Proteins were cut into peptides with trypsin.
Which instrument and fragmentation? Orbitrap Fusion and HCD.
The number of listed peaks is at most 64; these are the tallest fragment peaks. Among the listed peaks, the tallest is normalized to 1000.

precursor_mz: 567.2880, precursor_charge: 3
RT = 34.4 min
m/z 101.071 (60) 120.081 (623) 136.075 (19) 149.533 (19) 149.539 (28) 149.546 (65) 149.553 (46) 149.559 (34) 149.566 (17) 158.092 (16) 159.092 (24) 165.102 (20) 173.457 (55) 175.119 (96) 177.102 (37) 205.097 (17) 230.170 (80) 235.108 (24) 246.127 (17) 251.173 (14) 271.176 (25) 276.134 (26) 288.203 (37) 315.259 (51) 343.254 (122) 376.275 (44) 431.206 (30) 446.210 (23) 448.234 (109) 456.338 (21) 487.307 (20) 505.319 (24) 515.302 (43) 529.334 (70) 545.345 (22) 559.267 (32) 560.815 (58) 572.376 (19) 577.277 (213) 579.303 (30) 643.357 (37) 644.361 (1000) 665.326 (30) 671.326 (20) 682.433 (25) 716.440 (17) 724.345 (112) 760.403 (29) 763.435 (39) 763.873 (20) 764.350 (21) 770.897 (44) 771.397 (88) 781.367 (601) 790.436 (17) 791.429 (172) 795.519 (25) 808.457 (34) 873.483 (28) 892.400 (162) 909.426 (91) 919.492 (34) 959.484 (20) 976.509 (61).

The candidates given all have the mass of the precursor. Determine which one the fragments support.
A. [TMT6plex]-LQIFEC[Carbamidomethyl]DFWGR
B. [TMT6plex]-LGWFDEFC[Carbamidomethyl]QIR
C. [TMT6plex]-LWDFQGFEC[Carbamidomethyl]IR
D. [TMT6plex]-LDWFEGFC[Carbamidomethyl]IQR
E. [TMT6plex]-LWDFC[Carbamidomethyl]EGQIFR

The peptide is [TMT6plex]-LWDFQGFEC[Carbamidomethyl]IR (C).

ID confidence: 99%
Peak labels: 101.07 -> Q immonium, 120.08 -> F immonium, 158.09 -> y1-NH3, 159.09 -> W immonium, 175.12 -> y1, 177.10 -> int(GF-CO), 205.10 -> int(GF), 230.17 -> tag ion, 271.18 -> y2-NH3, 276.13 -> int(FQ), 288.20 -> y2, 315.26 -> a1, 343.25 -> b1, 431.21 -> y3-NH3, 446.21 -> y7-H2O++, 448.23 -> y3, 529.33 -> b2, 559.27 -> y4-H2O, 577.28 -> y4, 644.36 -> b3, 724.35 -> y5, 763.44 -> a4, 781.37 -> y6, 791.43 -> b4, 892.40 -> y7-NH3, 909.43 -> y7, 919.49 -> b5, 959.48 -> b6-NH3, 976.51 -> b6